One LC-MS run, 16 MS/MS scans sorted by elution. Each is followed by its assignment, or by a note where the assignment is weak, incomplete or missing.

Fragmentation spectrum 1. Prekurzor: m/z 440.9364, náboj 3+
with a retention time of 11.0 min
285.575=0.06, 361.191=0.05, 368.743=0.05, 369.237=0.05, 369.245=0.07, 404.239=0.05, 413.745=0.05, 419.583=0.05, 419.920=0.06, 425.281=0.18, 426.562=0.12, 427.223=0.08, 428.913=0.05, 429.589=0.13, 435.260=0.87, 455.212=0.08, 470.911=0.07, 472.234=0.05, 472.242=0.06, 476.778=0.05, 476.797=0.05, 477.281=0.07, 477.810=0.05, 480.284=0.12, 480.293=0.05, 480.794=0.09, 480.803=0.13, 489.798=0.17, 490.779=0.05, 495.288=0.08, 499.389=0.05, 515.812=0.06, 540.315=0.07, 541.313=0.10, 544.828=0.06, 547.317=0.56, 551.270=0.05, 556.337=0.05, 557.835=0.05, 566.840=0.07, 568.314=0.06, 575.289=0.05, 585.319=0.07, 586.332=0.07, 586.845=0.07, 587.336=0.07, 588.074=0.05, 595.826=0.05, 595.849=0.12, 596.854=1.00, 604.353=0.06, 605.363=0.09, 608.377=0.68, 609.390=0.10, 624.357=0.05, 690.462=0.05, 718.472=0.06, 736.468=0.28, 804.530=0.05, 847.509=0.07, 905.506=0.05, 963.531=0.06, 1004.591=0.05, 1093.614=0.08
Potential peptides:
#1 KVDELKKKYGI: 0.90
Monoisotopic mass: 1319.7813 Da; Cleavages seen: 8 of 10; Precursor neutral mass: 1319.787 Da; Order taken from the database: K8-Y9, G10-I11
Peak identities: {"y10++": 596.854, "prec-NH3+++": 435.260, "y5+": 608.377, "y9++": 547.317, "y6+": 736.468, "y7++": 425.281, "y8++": 489.798, "y4+": 480.284, "y8-H2O++": 480.794, "b4-NH3+": 455.212, "y9+": 1093.614, "b9++": 566.840, "KKYG internal": 477.281, "b10-NH3++": 586.845, "b5+": 585.319, "b4+": 472.242, "b9-H2O++": 557.835, "b8-NH3++": 476.797, "y6++": 368.743}

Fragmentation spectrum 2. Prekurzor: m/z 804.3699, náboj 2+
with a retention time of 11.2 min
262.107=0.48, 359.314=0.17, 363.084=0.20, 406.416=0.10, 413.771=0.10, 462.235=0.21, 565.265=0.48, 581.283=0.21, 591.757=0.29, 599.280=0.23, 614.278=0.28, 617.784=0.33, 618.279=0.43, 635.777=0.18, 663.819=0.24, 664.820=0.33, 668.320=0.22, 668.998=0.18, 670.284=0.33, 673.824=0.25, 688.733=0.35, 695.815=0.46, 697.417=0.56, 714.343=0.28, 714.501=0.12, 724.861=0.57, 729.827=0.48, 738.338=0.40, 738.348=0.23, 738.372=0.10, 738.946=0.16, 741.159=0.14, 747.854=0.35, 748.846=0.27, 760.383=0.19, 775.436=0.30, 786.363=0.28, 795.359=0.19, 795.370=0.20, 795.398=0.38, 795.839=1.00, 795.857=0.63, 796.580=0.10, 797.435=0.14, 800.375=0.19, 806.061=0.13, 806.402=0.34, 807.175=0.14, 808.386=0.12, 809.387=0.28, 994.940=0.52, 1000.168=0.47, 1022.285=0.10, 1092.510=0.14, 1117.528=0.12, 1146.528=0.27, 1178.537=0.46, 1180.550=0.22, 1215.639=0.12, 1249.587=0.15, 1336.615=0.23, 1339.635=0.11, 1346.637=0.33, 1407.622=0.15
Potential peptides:
#1 [Acetyl]-ASASASKYNSHSLEN: 0.95
Monoisotopic mass: 1606.7223 Da; Cleavages seen: 10 of 14; Precursor neutral mass: 1606.725 Da; Order taken from the database: S6-Y8, N9-S10, S12-L13
Peak identities: {"prec-NH3++": 795.857, "y2+": 262.107, "b14-NH3++": 729.827, "y10+": 1178.537, "y13-NH3++": 695.815, "b14++": 738.338, "y14++": 747.854, "b13+": 1346.637, "b13-H2O++": 664.820, "b11+": 1146.528, "b13++": 673.824, "y12+": 1336.615, "y5+": 599.280, "prec-H2O++": 795.359, "y11+": 1249.587, "y13+": 1407.622, "b8+": 808.386}

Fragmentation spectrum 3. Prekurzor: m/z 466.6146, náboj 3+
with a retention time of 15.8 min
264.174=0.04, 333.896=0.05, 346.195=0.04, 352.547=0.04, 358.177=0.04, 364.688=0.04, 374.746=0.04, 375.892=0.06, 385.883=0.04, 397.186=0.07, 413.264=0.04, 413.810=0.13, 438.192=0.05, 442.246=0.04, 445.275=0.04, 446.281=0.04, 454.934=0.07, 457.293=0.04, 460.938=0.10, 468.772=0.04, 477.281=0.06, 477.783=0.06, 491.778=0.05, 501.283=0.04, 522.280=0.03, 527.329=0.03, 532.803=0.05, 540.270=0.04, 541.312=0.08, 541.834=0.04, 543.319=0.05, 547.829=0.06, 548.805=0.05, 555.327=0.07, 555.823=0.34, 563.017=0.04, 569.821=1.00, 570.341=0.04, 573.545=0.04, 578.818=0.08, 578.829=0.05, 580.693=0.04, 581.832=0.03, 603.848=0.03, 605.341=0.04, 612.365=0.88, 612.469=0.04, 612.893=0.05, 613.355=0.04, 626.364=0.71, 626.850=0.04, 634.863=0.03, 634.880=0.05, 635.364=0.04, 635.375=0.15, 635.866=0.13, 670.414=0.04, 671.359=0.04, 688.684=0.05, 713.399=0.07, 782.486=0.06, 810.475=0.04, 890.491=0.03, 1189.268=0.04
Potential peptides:
#1 GVREIIREQGLK: 0.95
Monoisotopic mass: 1396.8150 Da; Cleavages seen: 7 of 11; Precursor neutral mass: 1396.822 Da; Order taken from the database: G1-R3, I6-E8
Peak identities: {"b10++": 569.821, "y10-H2O++": 612.365, "b11++": 626.364, "prec-NH3+++": 460.938, "b9++": 541.312, "b5+": 555.327, "y6-NH3+": 713.399, "b8++ isotope": 477.783, "b8++": 477.281, "y9++": 543.319, "b9-NH3++": 532.803, "y4+": 445.275, "b8-NH3++": 468.772, "b4+": 442.246, "a5+": 527.329}

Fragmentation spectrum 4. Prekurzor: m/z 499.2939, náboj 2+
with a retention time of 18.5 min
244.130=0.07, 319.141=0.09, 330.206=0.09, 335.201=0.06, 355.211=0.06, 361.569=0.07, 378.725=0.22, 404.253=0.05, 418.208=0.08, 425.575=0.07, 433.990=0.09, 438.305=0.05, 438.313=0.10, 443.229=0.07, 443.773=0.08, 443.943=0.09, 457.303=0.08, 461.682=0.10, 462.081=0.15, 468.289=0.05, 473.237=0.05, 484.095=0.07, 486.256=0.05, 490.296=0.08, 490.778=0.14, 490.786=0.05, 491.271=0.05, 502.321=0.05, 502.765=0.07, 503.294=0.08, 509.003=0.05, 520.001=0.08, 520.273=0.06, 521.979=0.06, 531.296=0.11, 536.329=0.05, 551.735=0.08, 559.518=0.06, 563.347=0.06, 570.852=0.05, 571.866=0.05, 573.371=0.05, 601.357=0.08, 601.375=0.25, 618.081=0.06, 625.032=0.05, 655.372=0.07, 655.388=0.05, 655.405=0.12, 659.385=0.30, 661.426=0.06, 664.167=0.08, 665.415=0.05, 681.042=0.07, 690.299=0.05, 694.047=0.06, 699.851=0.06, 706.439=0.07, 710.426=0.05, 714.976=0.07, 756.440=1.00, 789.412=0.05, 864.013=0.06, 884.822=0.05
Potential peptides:
#1 QIPKLVYH: 0.95
Monoisotopic mass: 996.5757 Da; Cleavages seen: 5 of 7; Precursor neutral mass: 996.573 Da; Order taken from the database: Q1-I2, Y7-H8
Peak identities: {"y6+": 756.440, "y5+": 659.385, "PKLVY internal": 601.375, "y6++": 378.725, "prec-NH3++": 490.778, "y4+": 531.296, "y2+": 319.141, "prec-H2O++": 490.296, "y3+": 418.208, "b5-NH3+": 563.347, "PKLV internal": 438.305}

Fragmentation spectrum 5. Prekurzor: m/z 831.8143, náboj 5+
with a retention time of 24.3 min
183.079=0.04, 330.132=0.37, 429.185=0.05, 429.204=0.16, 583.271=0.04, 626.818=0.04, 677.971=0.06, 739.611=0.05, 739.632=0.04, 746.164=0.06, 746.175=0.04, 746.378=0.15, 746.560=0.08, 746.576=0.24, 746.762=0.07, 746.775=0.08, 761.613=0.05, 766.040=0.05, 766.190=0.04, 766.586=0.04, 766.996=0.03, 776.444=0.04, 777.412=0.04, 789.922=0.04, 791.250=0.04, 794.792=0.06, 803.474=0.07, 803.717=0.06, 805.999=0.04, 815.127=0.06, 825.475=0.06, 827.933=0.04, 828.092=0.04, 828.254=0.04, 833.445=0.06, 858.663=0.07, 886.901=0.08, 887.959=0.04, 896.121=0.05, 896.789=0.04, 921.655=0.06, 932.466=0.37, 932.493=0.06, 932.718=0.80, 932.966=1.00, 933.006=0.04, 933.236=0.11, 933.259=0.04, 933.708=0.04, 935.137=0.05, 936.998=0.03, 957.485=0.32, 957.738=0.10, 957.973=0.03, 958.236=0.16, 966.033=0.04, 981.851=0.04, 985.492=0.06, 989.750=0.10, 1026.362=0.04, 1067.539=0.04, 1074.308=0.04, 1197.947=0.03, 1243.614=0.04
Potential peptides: no reliable match
Precursor neutral mass: 4154.035 Da

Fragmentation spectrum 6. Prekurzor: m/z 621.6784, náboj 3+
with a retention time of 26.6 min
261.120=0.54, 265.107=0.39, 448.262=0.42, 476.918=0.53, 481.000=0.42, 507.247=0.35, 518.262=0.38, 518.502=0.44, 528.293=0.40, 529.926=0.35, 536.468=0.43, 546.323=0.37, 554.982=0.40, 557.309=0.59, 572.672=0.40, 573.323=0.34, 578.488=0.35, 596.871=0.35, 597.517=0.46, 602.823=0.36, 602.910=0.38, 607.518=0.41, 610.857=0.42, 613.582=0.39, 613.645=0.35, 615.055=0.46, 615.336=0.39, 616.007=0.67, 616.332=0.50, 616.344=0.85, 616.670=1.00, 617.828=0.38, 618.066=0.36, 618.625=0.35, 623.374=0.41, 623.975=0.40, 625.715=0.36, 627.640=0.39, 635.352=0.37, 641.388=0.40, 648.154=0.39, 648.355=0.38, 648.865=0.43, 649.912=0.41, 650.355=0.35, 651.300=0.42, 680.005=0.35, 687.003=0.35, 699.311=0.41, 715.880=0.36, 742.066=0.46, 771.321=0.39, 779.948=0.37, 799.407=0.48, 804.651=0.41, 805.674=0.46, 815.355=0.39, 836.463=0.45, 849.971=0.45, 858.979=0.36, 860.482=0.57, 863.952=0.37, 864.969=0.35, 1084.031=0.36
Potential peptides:
#1 HLKSQLEVNGRNNLIQ: 0.40
#2 something else: 0.60
Precursor neutral mass: 1862.013 Da
Peak identities: {"prec-NH3+++ isotope": 616.344, "prec-NH3+++": 616.007, "b7+": 836.463, "b15-H2O++": 849.971, "b4-H2O+": 448.262, "y11++": 635.352, "b15++": 858.979}

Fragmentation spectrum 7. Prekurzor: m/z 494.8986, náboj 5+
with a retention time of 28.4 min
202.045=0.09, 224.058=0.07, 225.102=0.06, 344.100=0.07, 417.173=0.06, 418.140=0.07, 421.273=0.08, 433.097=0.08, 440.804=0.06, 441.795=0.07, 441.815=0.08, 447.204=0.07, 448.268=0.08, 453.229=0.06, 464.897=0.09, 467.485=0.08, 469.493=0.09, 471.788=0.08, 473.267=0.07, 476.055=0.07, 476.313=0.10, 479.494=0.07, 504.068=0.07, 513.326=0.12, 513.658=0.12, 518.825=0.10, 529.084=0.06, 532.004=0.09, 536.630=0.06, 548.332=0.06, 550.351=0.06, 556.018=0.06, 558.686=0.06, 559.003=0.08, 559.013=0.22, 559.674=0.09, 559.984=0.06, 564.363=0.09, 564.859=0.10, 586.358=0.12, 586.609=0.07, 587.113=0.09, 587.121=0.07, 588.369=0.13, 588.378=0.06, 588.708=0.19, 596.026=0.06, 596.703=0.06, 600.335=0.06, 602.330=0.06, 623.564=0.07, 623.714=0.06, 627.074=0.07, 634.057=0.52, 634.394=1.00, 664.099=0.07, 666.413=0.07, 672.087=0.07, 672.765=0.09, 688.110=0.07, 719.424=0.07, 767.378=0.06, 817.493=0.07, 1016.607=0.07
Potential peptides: no confident match
Precursor neutral mass: 2469.457 Da

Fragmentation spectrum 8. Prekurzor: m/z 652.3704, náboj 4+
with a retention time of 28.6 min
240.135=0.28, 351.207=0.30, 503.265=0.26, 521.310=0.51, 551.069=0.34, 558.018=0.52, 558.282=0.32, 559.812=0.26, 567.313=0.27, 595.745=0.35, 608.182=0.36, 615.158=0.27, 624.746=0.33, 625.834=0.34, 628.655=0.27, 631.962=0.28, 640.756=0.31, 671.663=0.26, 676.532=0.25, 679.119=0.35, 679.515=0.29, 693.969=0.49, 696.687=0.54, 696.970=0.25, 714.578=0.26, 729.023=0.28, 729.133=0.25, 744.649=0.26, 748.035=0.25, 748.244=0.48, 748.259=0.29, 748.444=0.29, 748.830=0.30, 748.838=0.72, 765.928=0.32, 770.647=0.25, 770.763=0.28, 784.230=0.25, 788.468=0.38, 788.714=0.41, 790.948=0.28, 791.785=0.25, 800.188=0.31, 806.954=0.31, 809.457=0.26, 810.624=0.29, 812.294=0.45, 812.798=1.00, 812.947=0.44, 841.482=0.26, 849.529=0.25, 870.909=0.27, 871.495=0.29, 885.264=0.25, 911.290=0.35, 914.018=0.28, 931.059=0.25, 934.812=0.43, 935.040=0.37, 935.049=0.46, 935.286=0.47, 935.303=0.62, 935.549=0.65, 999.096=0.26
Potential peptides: no peptide assigned
Precursor neutral mass: 2605.452 Da

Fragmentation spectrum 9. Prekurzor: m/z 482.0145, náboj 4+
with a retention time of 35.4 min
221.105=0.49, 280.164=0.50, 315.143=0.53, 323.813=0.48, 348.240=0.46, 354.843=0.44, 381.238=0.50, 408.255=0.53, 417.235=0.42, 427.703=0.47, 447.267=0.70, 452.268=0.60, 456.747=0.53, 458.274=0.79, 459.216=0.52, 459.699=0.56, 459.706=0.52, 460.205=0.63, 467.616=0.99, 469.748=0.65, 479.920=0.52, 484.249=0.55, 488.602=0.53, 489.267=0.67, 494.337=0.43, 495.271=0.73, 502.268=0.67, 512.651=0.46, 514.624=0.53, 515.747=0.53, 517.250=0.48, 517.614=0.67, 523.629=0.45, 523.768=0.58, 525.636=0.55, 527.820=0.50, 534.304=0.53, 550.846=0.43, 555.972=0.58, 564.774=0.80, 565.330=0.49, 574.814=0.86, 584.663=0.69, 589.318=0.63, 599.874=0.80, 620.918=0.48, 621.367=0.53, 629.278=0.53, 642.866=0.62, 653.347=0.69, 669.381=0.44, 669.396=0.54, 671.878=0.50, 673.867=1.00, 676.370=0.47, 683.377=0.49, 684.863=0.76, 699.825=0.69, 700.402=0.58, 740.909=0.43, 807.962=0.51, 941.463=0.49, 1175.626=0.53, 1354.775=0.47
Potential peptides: not identified
Precursor neutral mass: 1924.029 Da

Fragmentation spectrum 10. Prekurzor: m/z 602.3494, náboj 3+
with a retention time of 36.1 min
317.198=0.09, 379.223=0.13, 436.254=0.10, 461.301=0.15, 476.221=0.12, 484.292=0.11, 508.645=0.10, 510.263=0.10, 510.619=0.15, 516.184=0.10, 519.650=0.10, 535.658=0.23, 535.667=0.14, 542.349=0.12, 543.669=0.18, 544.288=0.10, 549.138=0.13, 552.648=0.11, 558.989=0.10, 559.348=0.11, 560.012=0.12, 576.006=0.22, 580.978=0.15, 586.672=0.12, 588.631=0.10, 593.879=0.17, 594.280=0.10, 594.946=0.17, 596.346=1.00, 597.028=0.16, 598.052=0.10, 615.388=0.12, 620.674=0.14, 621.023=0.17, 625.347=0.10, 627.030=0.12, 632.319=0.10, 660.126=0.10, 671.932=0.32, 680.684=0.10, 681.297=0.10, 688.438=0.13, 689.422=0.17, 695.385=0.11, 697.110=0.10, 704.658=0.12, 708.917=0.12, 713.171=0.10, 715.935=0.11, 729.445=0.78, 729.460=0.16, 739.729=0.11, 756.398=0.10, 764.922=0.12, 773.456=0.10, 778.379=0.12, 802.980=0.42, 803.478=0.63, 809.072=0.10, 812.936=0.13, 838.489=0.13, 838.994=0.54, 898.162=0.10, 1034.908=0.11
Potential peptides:
#1 EAFDLLRSGKSIRTVL: 0.90
Monoisotopic mass: 1804.0207 Da; Cleavages seen: 5 of 15; Precursor neutral mass: 1804.026 Da; Order taken from the database: E1-A2, L6-K10, S11-L16
Peak identities: {"prec-H2O+++": 596.346, "y13++": 729.445, "y14++ isotope": 803.478, "y14++": 802.980, "y12++": 671.932, "y14+++": 535.658, "y6+": 688.438, "y11++": 615.388}

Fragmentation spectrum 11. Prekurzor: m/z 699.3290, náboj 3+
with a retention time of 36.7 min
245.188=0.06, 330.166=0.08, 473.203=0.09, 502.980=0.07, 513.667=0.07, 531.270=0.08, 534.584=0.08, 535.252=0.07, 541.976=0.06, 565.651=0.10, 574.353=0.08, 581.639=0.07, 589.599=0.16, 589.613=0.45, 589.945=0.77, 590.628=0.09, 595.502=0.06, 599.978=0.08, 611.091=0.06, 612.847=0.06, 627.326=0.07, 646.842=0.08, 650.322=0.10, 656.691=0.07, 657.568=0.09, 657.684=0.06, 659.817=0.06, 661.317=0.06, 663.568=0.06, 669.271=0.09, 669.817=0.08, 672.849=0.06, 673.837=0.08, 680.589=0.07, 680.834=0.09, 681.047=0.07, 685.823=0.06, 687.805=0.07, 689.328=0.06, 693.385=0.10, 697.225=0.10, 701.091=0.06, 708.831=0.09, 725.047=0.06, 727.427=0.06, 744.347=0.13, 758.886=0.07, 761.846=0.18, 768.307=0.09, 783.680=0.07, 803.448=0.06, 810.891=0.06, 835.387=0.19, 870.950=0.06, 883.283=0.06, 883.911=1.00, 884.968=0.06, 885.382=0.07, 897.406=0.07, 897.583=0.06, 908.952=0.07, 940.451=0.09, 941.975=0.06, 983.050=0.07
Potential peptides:
#1 ESLPFGQDSFKDSQHLNF: 0.60
#2 something else: 0.40
Precursor neutral mass: 2094.965 Da
Peak identities: {"y15++": 883.911, "y15+++ isotope": 589.945, "y15+++": 589.613, "y14++": 835.387, "y13++": 761.846, "y16++": 940.451, "b3+": 330.166}

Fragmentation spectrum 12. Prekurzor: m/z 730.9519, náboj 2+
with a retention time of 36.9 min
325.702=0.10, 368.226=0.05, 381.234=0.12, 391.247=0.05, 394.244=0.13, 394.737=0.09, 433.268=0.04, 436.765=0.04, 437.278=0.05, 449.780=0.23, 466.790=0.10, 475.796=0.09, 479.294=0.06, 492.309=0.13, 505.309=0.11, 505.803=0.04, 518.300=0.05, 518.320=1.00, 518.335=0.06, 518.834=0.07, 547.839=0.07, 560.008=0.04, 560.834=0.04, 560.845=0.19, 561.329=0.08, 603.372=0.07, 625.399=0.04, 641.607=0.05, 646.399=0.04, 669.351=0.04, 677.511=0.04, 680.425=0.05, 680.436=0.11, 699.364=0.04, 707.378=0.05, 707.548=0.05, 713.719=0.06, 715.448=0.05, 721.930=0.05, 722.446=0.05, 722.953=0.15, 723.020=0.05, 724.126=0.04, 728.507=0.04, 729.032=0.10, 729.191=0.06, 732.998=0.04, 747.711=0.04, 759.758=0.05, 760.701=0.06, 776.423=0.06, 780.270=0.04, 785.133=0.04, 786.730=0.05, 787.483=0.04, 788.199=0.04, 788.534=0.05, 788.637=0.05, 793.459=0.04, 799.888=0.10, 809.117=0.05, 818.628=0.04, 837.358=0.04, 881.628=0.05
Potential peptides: unknown
Precursor neutral mass: 1459.889 Da

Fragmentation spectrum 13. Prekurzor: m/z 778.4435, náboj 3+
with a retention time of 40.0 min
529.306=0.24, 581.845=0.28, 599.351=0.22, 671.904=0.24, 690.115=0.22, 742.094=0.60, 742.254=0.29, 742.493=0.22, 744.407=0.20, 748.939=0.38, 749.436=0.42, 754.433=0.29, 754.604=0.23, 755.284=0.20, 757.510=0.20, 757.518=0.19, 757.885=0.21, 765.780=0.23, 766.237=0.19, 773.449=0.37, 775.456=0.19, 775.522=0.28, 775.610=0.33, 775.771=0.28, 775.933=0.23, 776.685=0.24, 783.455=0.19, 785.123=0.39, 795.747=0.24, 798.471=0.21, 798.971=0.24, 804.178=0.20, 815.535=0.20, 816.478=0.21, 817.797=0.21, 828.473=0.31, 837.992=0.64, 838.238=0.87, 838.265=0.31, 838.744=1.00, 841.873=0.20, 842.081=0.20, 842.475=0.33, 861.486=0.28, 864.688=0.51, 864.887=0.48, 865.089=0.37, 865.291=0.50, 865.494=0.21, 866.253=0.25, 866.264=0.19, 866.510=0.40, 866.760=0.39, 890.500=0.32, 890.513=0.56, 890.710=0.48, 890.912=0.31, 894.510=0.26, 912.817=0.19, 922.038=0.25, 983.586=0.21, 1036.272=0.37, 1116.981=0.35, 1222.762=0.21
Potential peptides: no peptide assigned
Precursor neutral mass: 2332.309 Da

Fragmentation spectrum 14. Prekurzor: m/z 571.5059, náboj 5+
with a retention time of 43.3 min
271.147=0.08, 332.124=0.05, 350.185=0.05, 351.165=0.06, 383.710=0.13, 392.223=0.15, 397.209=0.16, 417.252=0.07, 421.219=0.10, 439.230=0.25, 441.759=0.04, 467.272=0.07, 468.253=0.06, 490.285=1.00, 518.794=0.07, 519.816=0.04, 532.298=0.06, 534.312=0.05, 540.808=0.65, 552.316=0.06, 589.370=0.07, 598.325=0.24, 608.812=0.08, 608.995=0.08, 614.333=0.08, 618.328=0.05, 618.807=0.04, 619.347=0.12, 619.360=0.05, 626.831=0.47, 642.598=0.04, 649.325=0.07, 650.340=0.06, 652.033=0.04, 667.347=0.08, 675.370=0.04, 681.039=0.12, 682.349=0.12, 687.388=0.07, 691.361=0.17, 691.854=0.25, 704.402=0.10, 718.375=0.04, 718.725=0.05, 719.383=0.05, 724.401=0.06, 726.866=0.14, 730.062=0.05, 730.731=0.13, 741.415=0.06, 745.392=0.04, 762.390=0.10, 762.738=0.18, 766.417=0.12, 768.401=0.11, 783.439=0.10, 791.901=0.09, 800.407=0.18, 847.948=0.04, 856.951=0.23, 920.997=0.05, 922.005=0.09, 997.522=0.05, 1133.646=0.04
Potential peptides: unidentified
Precursor neutral mass: 2852.493 Da

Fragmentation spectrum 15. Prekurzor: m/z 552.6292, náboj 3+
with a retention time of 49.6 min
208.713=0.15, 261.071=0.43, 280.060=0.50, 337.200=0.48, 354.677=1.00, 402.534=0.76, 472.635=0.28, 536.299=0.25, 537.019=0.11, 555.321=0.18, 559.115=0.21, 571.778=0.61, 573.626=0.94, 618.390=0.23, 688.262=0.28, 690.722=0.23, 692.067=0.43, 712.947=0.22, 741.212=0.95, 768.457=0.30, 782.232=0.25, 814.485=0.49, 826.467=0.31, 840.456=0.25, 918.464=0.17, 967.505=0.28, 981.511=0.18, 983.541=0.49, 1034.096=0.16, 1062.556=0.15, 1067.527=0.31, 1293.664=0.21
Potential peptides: no confident match
Precursor neutral mass: 1654.866 Da

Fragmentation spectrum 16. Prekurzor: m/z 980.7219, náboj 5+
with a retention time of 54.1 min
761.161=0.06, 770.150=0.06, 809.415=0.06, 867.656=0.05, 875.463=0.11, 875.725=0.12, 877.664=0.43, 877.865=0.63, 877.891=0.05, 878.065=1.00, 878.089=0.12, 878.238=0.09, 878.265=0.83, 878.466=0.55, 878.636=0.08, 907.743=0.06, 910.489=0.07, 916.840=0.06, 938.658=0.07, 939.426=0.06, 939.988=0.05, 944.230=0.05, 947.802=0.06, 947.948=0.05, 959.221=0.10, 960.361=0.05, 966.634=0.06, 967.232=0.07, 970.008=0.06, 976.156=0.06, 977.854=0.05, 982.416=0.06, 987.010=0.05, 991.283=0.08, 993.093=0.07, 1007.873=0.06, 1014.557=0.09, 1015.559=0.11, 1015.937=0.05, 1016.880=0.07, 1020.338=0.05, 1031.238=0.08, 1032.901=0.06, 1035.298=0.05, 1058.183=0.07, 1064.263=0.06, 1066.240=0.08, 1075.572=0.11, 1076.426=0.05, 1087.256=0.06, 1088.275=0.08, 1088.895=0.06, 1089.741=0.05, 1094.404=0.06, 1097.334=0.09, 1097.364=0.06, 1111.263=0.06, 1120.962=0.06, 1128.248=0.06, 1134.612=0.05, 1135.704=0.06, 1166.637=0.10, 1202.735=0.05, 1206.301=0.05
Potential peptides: no confident match
Precursor neutral mass: 4898.573 Da

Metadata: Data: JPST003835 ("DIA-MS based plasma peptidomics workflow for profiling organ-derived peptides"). The origin of the sample is Mus musculus. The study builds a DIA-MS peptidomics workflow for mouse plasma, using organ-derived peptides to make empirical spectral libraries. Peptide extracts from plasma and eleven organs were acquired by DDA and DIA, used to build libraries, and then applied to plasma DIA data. Conditions of this sample: material: liver; extract: endogenous peptide extract. The experiment did not involve protease digestion of the sample. Instrument: timsTOF HT.